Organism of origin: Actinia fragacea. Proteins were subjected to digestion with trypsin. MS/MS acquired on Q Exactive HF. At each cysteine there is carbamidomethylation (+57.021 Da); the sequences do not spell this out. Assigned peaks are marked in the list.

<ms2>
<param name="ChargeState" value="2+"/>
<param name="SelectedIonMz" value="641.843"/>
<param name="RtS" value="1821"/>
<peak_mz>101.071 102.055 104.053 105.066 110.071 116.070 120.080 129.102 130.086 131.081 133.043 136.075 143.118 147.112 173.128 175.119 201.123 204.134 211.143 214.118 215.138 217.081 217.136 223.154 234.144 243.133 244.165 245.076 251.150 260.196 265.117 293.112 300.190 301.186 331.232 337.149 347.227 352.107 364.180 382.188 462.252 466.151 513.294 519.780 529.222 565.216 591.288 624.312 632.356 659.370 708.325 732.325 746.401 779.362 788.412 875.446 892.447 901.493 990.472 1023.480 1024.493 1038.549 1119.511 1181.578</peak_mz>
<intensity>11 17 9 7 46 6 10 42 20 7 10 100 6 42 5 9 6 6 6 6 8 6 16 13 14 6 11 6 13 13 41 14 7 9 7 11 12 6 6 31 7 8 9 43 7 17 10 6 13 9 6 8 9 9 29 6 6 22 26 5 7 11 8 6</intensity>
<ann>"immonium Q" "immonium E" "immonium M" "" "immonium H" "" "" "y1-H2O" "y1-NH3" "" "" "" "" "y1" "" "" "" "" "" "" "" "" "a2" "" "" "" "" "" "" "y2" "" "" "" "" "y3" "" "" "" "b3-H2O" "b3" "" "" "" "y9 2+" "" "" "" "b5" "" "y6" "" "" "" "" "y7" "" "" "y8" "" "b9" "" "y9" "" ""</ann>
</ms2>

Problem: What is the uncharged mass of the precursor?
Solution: The calculation (m/z − 1.00728) × 2 returns 1281.671 Da.

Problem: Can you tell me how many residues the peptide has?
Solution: Peptide length = 11 residues.

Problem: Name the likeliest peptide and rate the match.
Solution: MIHIEAQEAIK
ID confidence: secure